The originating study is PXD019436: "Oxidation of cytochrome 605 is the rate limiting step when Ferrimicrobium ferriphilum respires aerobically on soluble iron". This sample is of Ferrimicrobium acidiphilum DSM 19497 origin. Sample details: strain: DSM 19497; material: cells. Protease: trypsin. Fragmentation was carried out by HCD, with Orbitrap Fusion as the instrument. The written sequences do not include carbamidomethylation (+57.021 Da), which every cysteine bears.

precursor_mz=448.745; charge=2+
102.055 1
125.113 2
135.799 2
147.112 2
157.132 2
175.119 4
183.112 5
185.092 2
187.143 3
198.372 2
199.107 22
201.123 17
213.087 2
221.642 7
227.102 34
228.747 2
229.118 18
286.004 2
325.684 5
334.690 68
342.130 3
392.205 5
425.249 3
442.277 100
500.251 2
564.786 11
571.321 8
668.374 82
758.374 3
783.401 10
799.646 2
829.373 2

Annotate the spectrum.
ion	m/z
y(1) +R	175.119
y(4) +PGL	442.277
y(4)++	221.642
y(5) +E	571.321
y(6) +P	668.374
y(6)++	334.690
y(7) +D	783.401
y(7)++	392.205
b(2) +ID	229.118
y(4)-NH3	425.249
y(6)-H2O++	325.684
a(2)	201.123
internal-DP-CO	185.092
internal-PE-CO	199.107
internal-DP	213.087
internal-PE	227.102
internal-DPE	342.130
imm(E)	102.055

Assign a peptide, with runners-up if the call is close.
IDPEPGLR
How sure: confident

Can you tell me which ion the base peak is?
At m/z 442.277: y(4), corresponding to the last 4 residues (PGLR), charge 1+.

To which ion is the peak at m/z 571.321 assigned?
It is y(5) at m/z 571.321: the last 5 residues (EPGLR), charge 1+.

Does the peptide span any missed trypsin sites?
No, none.

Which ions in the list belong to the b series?
b2.